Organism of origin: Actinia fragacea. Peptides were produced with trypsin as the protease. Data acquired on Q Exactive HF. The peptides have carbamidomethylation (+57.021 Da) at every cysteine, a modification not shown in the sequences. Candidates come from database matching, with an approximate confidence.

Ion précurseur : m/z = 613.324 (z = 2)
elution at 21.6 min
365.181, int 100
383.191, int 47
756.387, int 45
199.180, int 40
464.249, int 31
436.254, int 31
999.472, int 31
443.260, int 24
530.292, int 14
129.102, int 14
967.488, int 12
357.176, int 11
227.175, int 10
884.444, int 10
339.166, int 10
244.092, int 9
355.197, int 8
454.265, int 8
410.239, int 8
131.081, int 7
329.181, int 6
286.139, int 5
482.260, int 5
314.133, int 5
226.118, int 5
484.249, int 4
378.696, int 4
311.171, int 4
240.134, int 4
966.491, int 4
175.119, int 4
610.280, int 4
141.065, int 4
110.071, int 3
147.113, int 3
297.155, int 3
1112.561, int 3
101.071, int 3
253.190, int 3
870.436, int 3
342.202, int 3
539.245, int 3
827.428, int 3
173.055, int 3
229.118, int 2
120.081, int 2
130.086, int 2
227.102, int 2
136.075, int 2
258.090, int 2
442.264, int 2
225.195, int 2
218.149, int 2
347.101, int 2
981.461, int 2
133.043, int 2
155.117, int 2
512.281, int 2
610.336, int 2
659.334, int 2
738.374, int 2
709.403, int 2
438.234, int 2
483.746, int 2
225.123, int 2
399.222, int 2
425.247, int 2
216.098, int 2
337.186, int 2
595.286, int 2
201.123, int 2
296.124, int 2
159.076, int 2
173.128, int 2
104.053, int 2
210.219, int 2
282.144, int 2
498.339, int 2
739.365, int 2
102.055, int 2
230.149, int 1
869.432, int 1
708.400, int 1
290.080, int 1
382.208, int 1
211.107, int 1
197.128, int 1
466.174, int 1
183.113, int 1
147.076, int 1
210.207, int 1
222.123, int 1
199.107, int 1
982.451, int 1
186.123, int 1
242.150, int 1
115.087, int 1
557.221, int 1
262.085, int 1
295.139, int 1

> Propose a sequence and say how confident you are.
1. IIDGAPESPQAK, 99%

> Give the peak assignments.
  147.113 y_1
  218.149 y_2
  443.260 y_4
  530.292 y_5
  659.334 y_6
  756.387 y_7
  378.696 y_7(2+)
  827.428 y_8
  884.444 y_9
  999.472 y_10
  1112.561 y_11
  227.175 b_2
  342.202 b_3
  399.222 b_4
  129.102 y_1-H2O
  130.086 y_1-NH3
  201.123 y_2-NH3
  329.181 y_3-NH3
  425.247 y_4-H2O
  512.281 y_5-H2O
  738.374 y_7-H2O
  739.365 y_7-NH3
  981.461 y_10-H2O
  982.451 y_10-NH3
  199.180 a_2
  226.118 internal GAP
  244.092 internal DGA
  286.139 internal IDG
  296.124 internal PES-H2O
  297.155 internal PQA
  314.133 internal PES
  357.176 internal IDGA
  539.245 internal PESPQ
  610.280 internal PESPQA
  101.071 imm Q
  102.055 imm E